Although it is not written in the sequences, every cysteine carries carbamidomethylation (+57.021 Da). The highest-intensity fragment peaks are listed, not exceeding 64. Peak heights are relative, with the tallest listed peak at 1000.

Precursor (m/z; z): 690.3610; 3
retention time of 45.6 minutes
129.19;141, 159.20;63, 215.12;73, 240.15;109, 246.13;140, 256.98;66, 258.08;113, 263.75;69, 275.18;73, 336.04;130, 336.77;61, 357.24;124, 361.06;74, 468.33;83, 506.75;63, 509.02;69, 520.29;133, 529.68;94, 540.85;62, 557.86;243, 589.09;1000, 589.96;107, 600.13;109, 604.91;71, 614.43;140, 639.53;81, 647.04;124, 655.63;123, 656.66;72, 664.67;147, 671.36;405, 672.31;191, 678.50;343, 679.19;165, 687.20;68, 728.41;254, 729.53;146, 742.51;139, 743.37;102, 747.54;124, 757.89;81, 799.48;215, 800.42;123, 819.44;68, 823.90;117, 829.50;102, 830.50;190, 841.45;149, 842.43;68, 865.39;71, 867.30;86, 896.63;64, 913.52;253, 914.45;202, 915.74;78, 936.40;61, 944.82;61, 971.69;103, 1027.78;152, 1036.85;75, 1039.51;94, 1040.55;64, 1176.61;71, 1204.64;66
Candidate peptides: {"AGLKSGDVIESVNGAPVNDAR": "99%"}
Mods: none
Calculated monoisotopic mass: 2068.0549 Da
Error: +3.0 ppm
Ion assignments: 246.13: y2; 361.06: y3; 671.36: y6; 742.51: y7; 799.48: y8; 913.52: y9; 506.75: y10^2; 129.19: b2; 258.08: b6^2; 728.41: b8; 841.45: b9; 529.68: b11^2; 664.67: b14^2; 1039.51: b11-H2O; 520.29: b11-H2O^2; 655.63: b14-H2O^2; 672.31: y6 M+1; 729.53: b8 M+1; 800.42: y8 M+1; 842.43: b9 M+1

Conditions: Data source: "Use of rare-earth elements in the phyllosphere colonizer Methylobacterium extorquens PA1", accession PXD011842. Taxonomy: Methylorubrum extorquens PA1. Recorded for this sample: strain: PA1; material: bacterial cells; setting: in planta (Arabidopsis thaliana phyllosphere). Digestion: trypsin. Setup: Orbitrap Fusion, HCD. Fragments were measured at unit resolution, so match them within 0.5 m/z.